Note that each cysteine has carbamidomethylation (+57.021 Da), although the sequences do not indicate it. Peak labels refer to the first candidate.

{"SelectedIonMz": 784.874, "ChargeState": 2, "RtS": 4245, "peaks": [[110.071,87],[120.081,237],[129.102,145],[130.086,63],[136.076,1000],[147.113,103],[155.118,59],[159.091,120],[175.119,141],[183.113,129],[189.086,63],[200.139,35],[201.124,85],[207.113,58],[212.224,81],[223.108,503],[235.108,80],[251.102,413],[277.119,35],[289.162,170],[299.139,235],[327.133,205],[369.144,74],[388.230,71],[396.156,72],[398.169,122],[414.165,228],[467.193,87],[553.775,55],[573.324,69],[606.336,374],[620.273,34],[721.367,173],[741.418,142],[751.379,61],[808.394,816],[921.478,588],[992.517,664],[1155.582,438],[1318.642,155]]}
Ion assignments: immonium F at 120.081, immonium Y at 136.076, y1 at 175.119, int IS-H2O at 183.113, int IS at 201.124, int YA-CO at 207.113, a2 at 223.108, int YA at 235.108, b2 at 251.102, y3 at 289.162, int YY-CO at 299.139, int YY at 327.133, y4 at 388.230, b3-H2O at 396.156, int YYA at 398.169, b3 at 414.165, y6 at 606.336, y7 at 721.367, y8 at 808.394, y9 at 921.478, y10 at 992.517, y11 at 1155.582, y12 at 1318.642
Leading candidate: SYYYAISDFAVGGR (0.99)
Theoretical neutral mass: 1567.7307 Da | Explained intensity: 84% | Cleavages seen: 10 of 13 | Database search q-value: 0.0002 | Protein match: Laminin subunit gamma-1 (LAMC1, P11047) | Protein positions: 272-285 | Species: Homo sapiens | Residues the ladder does not order: S1-Y2, F9-A10

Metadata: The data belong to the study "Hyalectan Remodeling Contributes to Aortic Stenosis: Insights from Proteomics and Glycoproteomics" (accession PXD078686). The analysed material came from Homo sapiens. Experimental condition: material: aortic valve leaflet; extract: 4 M guanidine hydrochloride extract (core matrisome), deglycosylated. The proteins had been digested by trypsin. The spectra come from Q Exactive HF, and fragmentation was by HCD.